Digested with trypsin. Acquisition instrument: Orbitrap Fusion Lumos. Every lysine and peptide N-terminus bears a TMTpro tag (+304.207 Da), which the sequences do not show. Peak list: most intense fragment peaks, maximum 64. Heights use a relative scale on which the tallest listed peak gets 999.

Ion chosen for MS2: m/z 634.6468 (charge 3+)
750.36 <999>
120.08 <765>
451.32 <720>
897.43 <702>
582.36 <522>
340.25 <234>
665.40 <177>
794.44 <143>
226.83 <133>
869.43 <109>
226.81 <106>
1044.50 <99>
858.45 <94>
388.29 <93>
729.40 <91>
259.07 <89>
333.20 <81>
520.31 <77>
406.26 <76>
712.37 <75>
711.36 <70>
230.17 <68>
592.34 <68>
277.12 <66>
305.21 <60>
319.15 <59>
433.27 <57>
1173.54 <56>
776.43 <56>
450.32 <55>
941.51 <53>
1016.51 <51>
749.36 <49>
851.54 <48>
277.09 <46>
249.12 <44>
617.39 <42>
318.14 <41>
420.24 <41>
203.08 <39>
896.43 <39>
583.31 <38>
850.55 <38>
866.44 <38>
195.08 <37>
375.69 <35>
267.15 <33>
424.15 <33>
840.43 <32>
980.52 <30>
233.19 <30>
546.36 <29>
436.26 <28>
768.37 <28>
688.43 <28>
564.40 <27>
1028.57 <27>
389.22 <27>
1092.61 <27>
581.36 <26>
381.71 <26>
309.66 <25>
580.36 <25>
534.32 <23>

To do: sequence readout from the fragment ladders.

The precursor has m/z 634.6468 and charge 3+, which gives a neutral mass of 1900.919 Da.

From a start of water plus a proton (19.018), the y ions read from the C-terminal end:
y1 451.32: +432.30 = K(+304.21)
y2 582.36: +131.04 = M
y3 729.40: +147.04 = M(+15.99)
From the final y ion to the whole peptide (MH+): 1172.53 = a gap (residues unknown)

Starting from a proton (1.007), the b series reads from the N-terminus:
b1 406.26: +405.25 = T with the terminal +304.21
b2 520.31: +114.05 = N
b4 750.36: +230.05 = maybe D + D
b5 897.43: +147.07 = F
b6 1044.50: +147.07 = F
b7 1173.54: +129.04 = E
Remaining mass between the last b ion and MH+ - H2O: 710.38 = a gap (residues unknown)

These steps get as far as TN[230.05]FFEM[+15.9949]MK, leaving the gaps open.

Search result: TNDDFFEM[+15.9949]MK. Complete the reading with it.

DD accounts for the 230.05 gap (calc. 230.054).
Calculated mass 1900.920 Da; observed 1900.919 Da.

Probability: 99%
Annotation: 451.32 -> y1, 582.36 -> y2, 729.40 -> y3, 406.26 -> b1, 520.31 -> b2, 750.36 -> b4, 897.43 -> b5, 1044.50 -> b6, 1173.54 -> b7, 665.40 -> y3-CH4SO, 712.37 -> y3-NH3, 794.44 -> y4-CH4SO, 840.43 -> y4-H2O, 941.51 -> y5-CH4SO, 869.43 -> a5, 1016.51 -> a6, 249.12 -> int. FE-CO, 259.07 -> int. EM[+15.9949]-H2O, 277.09 -> int. EM[+15.9949], 277.12 -> int. FE, 424.15 -> int. FEM[+15.9949], 120.08 -> imm(F), 305.21 -> intact tag